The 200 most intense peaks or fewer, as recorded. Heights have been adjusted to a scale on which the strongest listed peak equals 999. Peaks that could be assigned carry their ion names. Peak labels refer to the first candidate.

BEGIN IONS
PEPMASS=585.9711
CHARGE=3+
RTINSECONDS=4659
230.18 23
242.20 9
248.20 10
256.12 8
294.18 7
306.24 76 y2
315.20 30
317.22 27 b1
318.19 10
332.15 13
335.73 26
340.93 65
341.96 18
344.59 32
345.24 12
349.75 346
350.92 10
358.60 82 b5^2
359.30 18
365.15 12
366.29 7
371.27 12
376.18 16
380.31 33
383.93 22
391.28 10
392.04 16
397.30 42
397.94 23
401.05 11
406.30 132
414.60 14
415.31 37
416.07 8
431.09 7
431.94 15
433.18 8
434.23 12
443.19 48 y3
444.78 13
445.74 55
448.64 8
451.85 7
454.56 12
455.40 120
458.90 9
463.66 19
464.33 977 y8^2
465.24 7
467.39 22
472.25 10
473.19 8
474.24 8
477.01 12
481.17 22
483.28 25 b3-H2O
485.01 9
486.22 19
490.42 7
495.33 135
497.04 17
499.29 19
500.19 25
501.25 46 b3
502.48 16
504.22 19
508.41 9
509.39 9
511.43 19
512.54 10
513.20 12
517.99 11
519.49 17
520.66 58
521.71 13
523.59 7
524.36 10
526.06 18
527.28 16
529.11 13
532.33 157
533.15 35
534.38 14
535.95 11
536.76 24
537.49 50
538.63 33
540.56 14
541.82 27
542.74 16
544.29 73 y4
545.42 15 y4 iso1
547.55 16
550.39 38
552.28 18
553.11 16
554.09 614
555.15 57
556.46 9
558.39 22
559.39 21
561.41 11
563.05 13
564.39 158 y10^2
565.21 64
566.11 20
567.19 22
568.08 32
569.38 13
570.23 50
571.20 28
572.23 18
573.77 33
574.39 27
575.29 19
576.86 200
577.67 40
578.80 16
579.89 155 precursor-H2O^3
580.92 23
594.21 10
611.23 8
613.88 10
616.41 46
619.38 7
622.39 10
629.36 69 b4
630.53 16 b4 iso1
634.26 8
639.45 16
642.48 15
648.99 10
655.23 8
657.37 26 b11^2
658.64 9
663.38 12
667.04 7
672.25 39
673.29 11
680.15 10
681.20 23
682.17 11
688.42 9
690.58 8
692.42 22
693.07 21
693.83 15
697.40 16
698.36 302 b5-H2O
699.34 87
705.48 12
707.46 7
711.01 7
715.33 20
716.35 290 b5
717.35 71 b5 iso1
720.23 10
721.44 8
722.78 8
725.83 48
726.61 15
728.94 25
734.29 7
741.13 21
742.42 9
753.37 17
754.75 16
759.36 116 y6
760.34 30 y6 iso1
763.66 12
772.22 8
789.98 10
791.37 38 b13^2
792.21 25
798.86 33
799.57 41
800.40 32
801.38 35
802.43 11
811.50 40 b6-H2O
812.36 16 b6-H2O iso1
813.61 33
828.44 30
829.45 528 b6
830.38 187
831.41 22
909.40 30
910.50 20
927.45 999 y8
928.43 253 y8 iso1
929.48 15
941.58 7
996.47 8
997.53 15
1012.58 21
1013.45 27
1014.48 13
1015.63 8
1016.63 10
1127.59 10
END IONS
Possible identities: {"[TMT6plex]-SPSQSLPASQTHMR": 0.99}
Mods: a TMT 6/10/11-plex tag on the N-terminus | Formula: C70[13C]4H123N22[15N]O24S | Monoisotopic mass: 1754.8937 Da | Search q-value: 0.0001 | Measured neutral mass: 1754.891 Da | Termini: one end was not made by the enzyme

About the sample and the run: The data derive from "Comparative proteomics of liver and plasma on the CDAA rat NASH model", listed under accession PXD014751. organism=Rattus norvegicus. Experimental condition: strain: Han Wistar (RjHan:WI); time: 12 weeks on diet; diet: CDAA and CSAA animals mixed in one TMT plex. Enzyme: trypsin. Acquired on Orbitrap Fusion Lumos with CID. Fragments were measured at unit resolution, so match them within 0.5 m/z.